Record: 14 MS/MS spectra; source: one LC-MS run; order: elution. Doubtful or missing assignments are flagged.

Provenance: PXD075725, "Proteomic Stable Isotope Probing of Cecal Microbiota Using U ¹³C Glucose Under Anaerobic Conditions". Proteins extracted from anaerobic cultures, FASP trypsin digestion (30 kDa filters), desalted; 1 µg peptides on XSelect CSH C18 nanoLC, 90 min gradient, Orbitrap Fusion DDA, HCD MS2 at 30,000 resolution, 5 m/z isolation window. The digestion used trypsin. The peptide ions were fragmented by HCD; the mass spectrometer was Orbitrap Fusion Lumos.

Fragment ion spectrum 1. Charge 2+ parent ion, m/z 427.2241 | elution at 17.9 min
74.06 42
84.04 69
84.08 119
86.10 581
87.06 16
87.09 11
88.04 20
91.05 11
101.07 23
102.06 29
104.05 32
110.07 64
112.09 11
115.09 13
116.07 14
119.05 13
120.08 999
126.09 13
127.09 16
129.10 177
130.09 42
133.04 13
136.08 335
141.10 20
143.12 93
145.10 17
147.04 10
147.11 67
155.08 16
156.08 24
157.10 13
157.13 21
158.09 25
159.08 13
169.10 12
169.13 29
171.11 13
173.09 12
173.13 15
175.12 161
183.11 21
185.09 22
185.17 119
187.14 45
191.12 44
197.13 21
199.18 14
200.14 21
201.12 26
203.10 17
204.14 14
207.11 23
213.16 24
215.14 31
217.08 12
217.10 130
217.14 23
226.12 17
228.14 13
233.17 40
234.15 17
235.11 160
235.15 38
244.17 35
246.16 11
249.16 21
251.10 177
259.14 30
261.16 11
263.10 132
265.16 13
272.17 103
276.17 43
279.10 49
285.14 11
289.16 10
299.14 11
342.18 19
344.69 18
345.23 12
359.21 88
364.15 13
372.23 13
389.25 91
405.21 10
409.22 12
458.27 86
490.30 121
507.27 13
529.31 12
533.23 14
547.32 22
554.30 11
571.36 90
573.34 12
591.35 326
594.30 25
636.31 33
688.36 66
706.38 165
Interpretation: FDTTLTR (very strong, 99%)
Assignments:
  74.06 imm T
  86.10 imm L/I
  88.04 imm D
  112.09 imm R-17
  120.08 imm F
  158.09 y1-17
  175.12 y1
  185.09 int. TT-18
  187.14 int. TL-28
  197.13 int. TL-18
  203.10 int. TT
  215.14 int. TL
  217.08 int. DT
  235.11 a2
  259.14 y2-17
  263.10 b2
  276.17 y2
  344.69 y6-18(2+)
  364.15 b3
  372.23 y3-17
  389.25 y3
  490.30 y4
  573.34 y5-18
  591.35 y5
  688.36 y6-18
  706.38 y6

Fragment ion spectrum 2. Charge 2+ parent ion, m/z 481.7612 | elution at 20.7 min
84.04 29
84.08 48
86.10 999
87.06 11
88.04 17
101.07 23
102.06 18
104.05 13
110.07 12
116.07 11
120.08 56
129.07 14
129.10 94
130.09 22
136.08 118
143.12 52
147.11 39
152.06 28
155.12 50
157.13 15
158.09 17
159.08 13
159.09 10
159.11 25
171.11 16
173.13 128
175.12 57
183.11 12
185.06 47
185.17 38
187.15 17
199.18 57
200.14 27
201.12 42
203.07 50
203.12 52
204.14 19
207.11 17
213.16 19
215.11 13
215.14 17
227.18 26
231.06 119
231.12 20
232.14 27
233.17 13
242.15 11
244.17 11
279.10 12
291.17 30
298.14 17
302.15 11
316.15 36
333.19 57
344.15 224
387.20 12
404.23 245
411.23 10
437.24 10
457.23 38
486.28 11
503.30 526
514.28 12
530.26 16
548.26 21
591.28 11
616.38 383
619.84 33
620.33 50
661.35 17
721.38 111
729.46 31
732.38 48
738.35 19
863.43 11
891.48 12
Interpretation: DDIIVATGR via the M+3 peak (strong, 90%)
Assignments:
  86.10 imm L/I
  88.04 a1
  143.12 int. VA-28
  158.09 y1-17
  159.08 int. TG
  171.11 int. VA
  175.12 y1
  185.17 int. IV-28
  199.18 int. II-28
  203.07 a2
  213.16 int. IV
  215.11 y2-17
  227.18 int. II
  231.06 b2
  232.14 y2
  316.15 a3
  333.19 y3
  344.15 b3
  387.20 y4-17
  404.23 y4
  457.23 b4
  503.30 y5
  616.38 y6
  729.46 y7

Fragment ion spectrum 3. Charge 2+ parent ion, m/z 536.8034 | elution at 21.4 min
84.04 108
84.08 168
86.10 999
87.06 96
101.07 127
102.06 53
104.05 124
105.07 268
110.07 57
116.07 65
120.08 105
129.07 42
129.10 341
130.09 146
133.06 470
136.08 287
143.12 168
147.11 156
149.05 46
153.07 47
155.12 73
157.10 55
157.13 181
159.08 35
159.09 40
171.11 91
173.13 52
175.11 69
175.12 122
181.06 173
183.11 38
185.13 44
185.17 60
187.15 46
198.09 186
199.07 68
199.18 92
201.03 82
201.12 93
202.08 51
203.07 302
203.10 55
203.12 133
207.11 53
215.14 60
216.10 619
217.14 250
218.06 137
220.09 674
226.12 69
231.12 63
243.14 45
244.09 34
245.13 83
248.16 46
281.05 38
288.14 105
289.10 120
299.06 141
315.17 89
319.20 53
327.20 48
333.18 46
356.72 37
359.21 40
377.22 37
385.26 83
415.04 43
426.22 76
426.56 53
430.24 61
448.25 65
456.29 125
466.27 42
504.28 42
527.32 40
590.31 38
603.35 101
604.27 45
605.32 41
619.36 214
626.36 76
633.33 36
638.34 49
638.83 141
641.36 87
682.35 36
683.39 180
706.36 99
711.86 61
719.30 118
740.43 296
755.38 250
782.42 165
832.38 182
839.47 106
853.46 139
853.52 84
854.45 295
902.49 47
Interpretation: VADKLNVISN (very strong, 99%)
Assignments:
  84.08 imm K-17
  86.10 imm L/I
  87.06 imm N
  133.06 y1
  143.12 a2
  171.11 b2
  202.08 y2-18
  203.07 y2-17
  220.09 y2
  315.17 y3-18
  327.20 int. LNV
  333.18 y3
  527.32 b5
  641.36 b6
  740.43 b7
  853.52 b8
  902.49 y8

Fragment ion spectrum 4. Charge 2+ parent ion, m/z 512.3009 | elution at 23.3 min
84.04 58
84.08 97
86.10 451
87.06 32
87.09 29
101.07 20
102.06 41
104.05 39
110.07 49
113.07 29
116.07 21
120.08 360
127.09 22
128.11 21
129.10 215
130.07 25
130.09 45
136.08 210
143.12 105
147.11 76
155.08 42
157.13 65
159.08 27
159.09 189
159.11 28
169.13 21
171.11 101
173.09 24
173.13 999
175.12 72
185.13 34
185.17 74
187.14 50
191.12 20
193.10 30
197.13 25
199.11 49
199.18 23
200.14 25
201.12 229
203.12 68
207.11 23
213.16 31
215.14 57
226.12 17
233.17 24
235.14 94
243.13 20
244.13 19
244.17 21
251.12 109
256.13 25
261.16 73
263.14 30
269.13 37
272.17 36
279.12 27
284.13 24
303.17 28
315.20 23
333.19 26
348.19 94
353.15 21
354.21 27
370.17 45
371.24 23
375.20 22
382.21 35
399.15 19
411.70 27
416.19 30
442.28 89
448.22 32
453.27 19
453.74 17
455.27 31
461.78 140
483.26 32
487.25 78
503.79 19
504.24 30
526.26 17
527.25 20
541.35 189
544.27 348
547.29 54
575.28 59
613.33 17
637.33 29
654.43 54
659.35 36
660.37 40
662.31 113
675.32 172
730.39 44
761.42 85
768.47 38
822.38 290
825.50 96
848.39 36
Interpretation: TPGNIVAVRP (very strong, 99%)
Assignments:
  86.10 imm L/I
  87.06 imm N
  116.07 y1
  171.11 a2
  199.11 b2
  256.13 b3
  272.17 y2
  353.15 b4-17
  354.21 y3-17
  370.17 b4
  371.24 y3
  442.28 y4
  453.27 y9-17(2+)
  455.27 a5
  461.78 y9(2+)
  483.26 b5
  503.79 prec-17(2+)
  541.35 y5
  654.43 y6
  768.47 y7
  825.50 y8

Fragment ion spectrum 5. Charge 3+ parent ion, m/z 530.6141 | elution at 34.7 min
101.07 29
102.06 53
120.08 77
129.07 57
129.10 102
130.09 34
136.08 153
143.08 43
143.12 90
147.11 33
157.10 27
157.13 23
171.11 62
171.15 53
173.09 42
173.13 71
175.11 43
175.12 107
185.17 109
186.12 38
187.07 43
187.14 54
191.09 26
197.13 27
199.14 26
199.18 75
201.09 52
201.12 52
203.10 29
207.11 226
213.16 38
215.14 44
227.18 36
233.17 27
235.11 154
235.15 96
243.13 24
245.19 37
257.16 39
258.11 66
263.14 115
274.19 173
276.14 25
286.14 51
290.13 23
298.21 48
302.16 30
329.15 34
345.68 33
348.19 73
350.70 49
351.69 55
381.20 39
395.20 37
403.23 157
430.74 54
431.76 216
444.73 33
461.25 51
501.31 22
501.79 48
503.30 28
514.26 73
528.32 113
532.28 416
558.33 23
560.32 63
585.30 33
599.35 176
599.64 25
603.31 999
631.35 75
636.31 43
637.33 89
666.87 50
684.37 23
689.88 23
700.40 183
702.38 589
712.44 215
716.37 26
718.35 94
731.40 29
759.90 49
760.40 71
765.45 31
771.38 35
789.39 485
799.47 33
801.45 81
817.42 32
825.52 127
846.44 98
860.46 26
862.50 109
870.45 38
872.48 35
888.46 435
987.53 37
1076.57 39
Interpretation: AGEAGKGFAVVAEEVR (strong, 90%)
Assignments:
  101.07 a2
  102.06 imm E
  120.08 imm F
  129.07 b2
  143.12 int. AV-28
  171.11 int. AV
  171.15 int. VV-28
  173.09 int. EA-28
  175.12 y1
  186.12 int. GK
  187.07 int. GE
  199.14 int. VV
  201.09 int. EA
  257.16 y2-17
  258.11 b3
  274.19 y2
  276.14 int. GFA
  302.16 y5(2+)
  329.15 b4
  351.69 y6(2+)
  395.20 b9(2+)
  403.23 y3
  444.73 b10(2+)
  514.26 b6
  532.28 y4
  585.30 y5-18
  603.31 y5
  631.35 y12(2+)
  666.87 y13(2+)
  684.37 y6-18
  702.38 y6
  718.35 b8
  731.40 y14(2+)
  759.90 y15(2+)
  760.40 y15(2+)+i
  771.38 b9-18
  789.39 b9
  801.45 y7
  860.46 a10
  870.45 b10-18
  872.48 y8
  888.46 b10
  987.53 b11
  1076.57 y10

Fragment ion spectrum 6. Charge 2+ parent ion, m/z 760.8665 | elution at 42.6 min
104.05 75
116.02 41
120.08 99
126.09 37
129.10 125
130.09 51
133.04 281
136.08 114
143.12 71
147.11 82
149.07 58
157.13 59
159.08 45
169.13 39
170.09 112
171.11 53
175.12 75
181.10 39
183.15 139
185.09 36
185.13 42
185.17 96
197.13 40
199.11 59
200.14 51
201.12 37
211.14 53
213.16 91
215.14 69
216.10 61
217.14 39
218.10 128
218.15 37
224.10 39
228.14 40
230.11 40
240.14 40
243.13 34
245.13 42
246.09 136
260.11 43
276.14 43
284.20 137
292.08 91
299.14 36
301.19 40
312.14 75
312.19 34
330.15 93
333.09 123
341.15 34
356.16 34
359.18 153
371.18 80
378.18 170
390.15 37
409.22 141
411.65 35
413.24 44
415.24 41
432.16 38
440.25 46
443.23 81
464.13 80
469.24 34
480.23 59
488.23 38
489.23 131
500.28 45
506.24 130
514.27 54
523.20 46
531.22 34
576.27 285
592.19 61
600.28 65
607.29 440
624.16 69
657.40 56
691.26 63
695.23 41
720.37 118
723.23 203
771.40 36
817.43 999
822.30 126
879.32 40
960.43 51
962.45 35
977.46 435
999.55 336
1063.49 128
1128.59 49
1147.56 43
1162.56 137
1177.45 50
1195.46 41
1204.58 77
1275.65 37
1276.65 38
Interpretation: unidentified

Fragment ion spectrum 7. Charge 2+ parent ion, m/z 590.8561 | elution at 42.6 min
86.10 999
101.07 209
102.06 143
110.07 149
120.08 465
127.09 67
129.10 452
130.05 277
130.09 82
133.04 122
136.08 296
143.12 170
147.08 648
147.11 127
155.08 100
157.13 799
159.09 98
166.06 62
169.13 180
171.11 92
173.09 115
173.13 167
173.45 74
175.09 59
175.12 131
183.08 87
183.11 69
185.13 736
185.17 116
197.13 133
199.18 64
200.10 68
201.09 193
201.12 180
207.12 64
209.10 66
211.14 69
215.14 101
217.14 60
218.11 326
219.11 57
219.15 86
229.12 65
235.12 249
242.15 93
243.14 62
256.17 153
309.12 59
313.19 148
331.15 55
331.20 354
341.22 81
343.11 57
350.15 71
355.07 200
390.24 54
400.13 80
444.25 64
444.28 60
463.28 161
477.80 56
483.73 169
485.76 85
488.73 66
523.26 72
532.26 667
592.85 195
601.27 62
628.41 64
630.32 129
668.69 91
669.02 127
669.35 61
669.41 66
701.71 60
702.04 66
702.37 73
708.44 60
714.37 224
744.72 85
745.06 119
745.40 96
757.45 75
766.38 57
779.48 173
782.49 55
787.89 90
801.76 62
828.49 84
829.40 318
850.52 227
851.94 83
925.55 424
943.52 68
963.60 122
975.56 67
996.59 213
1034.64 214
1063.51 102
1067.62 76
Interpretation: IAAPIRVELAQ (very strong, 99%)
Assignments:
  86.10 imm L/I
  101.07 imm Q
  102.06 imm E
  130.05 y1-17
  147.08 y1
  157.13 a2
  185.13 b2
  200.10 y2-18
  201.09 y2-17
  218.11 y2
  256.17 b3
  313.19 y3-18
  331.20 y3
  463.28 y8(2+)
  708.44 int. PIRVEL
  828.49 y7
  850.52 b8
  925.55 y8
  963.60 b9
  996.59 y9
  1034.64 b10
  1067.62 y10

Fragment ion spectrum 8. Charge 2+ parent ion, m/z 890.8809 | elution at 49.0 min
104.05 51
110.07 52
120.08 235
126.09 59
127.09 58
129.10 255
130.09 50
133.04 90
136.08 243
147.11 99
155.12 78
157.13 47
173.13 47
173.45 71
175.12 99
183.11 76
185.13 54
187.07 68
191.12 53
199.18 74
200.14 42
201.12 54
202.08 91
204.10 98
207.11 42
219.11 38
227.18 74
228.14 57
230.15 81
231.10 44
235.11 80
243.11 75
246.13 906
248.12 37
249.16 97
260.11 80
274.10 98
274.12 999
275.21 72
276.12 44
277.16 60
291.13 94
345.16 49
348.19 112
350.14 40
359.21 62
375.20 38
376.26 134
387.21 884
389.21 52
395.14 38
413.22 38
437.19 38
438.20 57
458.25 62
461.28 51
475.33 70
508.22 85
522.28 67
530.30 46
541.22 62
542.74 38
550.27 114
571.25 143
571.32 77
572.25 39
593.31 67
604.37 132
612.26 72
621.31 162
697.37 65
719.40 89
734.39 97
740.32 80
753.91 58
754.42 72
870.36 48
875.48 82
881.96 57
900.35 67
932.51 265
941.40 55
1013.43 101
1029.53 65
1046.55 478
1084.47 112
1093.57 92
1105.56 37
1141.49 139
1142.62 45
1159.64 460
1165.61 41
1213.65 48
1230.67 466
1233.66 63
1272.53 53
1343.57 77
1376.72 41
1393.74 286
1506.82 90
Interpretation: ASMHNAQC(+57.02)LAGMAFSNA (strong, 90%)
Assignments:
  104.05 imm M
  110.07 imm H
  120.08 imm F
  133.04 imm C(cam)
  187.07 y2-17
  204.10 y2
  274.10 y3-17
  291.13 y3
  438.20 y4
  541.22 b5
  542.74 b10(2+)
  571.25 b11(2+)
  612.26 b6
  740.32 b7
  900.35 b8
  1013.43 b9
  1084.47 b10
  1141.49 b11
  1272.53 b12
  1343.57 b13

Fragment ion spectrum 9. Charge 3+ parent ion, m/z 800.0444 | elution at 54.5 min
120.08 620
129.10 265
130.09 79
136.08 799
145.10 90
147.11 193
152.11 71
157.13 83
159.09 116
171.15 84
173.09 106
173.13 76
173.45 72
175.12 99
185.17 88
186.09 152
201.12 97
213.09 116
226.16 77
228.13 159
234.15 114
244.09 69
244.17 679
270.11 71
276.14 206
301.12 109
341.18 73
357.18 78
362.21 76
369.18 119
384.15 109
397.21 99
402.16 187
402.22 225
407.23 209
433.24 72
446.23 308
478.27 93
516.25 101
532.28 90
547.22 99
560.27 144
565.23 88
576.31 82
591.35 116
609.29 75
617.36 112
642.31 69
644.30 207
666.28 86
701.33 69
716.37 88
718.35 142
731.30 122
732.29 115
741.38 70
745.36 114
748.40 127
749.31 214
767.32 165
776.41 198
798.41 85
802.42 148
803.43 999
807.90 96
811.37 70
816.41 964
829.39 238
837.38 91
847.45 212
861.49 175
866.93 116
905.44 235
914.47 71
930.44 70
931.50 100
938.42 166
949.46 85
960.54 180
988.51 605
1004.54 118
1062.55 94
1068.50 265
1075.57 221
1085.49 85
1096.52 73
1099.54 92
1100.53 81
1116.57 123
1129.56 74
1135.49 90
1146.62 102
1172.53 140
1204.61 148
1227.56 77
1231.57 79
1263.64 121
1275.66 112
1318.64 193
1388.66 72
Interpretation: ANDTYTTPN(+0.98)GVFQGQPDIAYPK (strong, 95%)
Assignments:
  120.08 imm F
  129.10 y1-18
  130.09 y1-17
  136.08 imm Y
  147.11 y1
  186.09 b2
  213.09 int. PN(+0.98)
  226.16 y2-18
  244.17 y2
  270.11 int. PN(+0.98)G
  276.14 int. FQ
  301.12 b3
  369.18 int. PN(+0.98)GV
  384.15 b4-18
  397.21 int. PDIA
  402.16 b4
  402.22 y7(2+)
  407.23 y3
  478.27 y4
  516.25 int. PN(+0.98)GVF
  547.22 b5-18
  560.27 int. PDIAY
  565.23 b5
  591.35 y5
  644.30 int. PN(+0.98)GVFQ
  666.28 b6
  749.31 b7-18
  767.32 b7
  803.43 y7
  807.90 y15-17(2+)
  816.41 y15(2+)
  866.93 y16(2+)
  914.47 y8-17
  931.50 y8
  988.51 y9
  1099.54 y10-17
  1116.57 y10
  1135.49 b11
  1263.64 y11

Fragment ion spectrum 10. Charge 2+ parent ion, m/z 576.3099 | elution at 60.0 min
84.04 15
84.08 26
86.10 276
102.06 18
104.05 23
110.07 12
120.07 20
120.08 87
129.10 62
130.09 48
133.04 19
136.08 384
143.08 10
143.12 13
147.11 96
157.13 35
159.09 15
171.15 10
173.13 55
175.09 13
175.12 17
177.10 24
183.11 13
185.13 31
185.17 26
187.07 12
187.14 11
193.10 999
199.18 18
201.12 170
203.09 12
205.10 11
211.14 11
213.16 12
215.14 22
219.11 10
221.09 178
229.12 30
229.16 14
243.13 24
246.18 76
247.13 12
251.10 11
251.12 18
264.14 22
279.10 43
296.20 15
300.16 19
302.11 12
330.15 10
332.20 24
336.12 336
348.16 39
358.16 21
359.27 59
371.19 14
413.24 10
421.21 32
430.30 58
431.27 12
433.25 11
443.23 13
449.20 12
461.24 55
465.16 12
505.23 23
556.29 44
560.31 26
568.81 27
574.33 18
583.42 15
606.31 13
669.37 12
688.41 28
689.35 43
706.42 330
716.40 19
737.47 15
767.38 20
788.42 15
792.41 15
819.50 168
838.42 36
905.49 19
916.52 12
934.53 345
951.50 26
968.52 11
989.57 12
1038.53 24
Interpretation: ISLADNMLFK (strong, 85%) / something else (very weak, 15%)
Assignments:
  84.08 imm K-17
  86.10 imm L/I
  104.05 imm M
  120.08 imm F
  129.10 y1-18
  130.09 y1-17
  147.11 y1
  173.13 a2
  183.11 b2-18
  201.12 b2
  296.20 b3-18
  767.38 y6
  838.42 y7
  951.50 y8
  1038.53 y9

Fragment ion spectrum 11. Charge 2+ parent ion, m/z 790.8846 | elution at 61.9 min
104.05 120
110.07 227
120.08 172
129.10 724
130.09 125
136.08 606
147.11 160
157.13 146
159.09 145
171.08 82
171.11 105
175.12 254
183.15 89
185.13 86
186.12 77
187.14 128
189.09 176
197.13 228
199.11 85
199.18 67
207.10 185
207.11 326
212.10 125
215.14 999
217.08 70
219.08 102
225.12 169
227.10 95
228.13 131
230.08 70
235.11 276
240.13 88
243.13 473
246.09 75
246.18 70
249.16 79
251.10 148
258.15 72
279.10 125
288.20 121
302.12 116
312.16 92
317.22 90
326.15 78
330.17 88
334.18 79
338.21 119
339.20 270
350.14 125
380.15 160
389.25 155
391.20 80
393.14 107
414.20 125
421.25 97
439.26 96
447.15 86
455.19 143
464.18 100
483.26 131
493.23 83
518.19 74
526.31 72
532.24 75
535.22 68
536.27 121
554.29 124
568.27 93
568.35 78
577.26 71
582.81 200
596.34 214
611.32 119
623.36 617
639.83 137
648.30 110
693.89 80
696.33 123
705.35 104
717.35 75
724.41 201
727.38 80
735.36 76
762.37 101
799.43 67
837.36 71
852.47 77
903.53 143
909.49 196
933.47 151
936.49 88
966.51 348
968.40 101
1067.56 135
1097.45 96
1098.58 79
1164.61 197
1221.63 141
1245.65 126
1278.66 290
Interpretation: ALNDYAPIQSGIMST (moderate, 70%) / something else (very weak, 30%)
Assignments:
  104.05 imm M
  136.08 imm Y
  157.13 a2
  185.13 b2
  189.09 y2-18
  207.10 y2
  414.20 b4
  577.26 b5
  648.30 b6
  933.47 y9

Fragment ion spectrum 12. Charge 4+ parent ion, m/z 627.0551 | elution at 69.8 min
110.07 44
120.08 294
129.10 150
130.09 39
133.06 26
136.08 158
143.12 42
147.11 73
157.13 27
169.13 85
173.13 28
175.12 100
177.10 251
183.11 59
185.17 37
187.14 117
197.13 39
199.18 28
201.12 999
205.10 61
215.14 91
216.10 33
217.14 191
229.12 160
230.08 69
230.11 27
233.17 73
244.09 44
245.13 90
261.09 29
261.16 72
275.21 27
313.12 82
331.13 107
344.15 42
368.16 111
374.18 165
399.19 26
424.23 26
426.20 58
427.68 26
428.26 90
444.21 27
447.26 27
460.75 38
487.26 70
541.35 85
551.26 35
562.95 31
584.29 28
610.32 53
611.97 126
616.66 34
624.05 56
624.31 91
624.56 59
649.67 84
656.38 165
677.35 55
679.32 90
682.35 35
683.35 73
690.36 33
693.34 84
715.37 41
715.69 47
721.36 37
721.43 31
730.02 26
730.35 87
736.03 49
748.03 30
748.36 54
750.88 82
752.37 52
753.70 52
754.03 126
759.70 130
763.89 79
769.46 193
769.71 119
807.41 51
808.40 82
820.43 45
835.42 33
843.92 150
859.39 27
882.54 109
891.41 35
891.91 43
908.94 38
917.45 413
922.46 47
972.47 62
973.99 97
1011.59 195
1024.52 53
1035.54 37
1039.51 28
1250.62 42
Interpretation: DLDNTIFADHISNELKQNFDR (very strong, 99%)
Assignments:
  110.07 imm H
  120.08 imm F
  175.12 y1
  201.12 a2
  229.12 b2
  313.12 int. DNT-18
  331.13 int. DNT
  344.15 b3
  444.21 int. LDNT
  460.75 y7(2+)
  551.26 y4
  562.95 y14(3+)
  611.97 y15(3+)
  649.67 y16(3+)
  679.32 y5
  682.35 y11(2+)
  683.35 y17(3+)
  721.36 y18(3+)
  750.88 y12(2+)
  759.70 y19(3+)
  807.41 y6
  808.40 y13(2+)
  843.92 y14(2+)
  908.94 y15-17(2+)
  917.45 y15(2+)
  973.99 y16(2+)
  1024.52 y17(2+)
  1250.62 y10

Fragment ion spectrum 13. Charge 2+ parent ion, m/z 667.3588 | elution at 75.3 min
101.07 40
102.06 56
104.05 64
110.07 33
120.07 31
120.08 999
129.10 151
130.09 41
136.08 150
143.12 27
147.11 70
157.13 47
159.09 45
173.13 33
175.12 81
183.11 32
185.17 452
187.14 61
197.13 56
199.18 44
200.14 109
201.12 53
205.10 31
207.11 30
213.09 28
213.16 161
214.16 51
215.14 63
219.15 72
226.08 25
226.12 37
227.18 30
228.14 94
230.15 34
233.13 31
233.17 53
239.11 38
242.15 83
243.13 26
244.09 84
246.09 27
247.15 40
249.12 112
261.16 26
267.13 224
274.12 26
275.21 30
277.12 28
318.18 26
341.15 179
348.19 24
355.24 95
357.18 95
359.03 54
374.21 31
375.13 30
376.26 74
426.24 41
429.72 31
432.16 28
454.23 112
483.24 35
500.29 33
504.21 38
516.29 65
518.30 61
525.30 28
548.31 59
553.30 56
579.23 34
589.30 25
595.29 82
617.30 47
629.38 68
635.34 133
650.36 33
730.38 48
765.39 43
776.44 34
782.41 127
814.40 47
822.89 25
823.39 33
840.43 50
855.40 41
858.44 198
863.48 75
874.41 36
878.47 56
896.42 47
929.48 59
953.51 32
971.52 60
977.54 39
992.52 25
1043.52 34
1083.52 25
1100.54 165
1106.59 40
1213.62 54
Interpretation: NLEVLDLFTNR (moderate, 75%) / something else (very weak, 25%)
Assignments:
  102.06 imm E
  120.08 imm F
  175.12 y1
  200.14 a2
  228.14 b2
  357.18 b3
  650.36 y5
  765.39 y6
  878.47 y7
  977.54 y8
  1106.59 y9

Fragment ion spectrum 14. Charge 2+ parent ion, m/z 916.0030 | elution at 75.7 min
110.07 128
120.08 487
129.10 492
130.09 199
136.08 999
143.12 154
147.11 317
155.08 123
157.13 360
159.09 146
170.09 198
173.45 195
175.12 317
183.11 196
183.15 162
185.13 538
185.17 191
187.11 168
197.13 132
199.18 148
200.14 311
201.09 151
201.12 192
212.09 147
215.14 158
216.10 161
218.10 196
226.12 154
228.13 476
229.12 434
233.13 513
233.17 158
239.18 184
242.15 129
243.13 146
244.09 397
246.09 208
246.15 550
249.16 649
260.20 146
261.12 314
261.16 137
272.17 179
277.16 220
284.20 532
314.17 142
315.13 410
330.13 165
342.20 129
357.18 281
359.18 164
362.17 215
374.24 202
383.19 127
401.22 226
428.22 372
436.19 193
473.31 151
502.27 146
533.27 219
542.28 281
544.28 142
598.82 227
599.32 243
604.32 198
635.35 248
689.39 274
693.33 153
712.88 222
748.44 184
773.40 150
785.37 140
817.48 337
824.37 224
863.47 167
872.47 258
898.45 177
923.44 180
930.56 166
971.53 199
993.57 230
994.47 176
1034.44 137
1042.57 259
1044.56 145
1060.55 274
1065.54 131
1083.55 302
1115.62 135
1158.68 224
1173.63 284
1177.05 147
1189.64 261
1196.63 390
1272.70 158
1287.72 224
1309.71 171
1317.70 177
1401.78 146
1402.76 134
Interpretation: AGVEALEDLIKSEVNIK via the M+3 peak (strong, 90%)
Assignments:
  129.10 y1-18
  130.09 y1-17
  147.11 y1
  200.14 a3
  228.13 b3
  260.20 y2
  357.18 b4
  374.24 y3
  428.22 b5
  473.31 y4
  635.35 y11-18(2+)
  689.39 y6
  785.37 b8
  817.48 y7
  898.45 b9
  930.56 y8
  1158.68 y10
  1287.72 y11